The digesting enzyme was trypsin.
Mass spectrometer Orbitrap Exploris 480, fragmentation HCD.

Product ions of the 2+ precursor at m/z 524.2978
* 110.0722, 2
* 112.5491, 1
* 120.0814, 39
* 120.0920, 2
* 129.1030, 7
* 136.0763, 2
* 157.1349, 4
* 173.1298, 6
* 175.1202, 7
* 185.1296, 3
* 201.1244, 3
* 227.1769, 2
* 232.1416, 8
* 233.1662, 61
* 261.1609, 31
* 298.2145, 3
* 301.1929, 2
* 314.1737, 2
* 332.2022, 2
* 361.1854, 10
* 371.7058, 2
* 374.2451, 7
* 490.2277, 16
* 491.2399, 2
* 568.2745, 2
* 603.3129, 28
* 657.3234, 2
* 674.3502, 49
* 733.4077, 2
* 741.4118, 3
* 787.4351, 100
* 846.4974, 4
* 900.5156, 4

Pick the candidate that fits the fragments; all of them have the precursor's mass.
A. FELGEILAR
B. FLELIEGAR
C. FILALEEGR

Answer: C, FILALEEGR.

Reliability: 99%
Peak identities:
- 787.4351: y7
- 233.1662: a2
- 674.3502: y6
- 120.0814: immonium F
- 261.1609: b2
- 603.3129: y5
- 490.2277: y4
- 361.1854: y3
- 232.1416: y2
- 374.2451: b3
- 175.1202: y1
- 157.1349: int. LA-28
- 900.5156: y8
- 298.2145: int. ILA
- 185.1296: int. LA
- 227.1769: int. IL
- 314.1737: int. ALE
- 657.3234: y6-17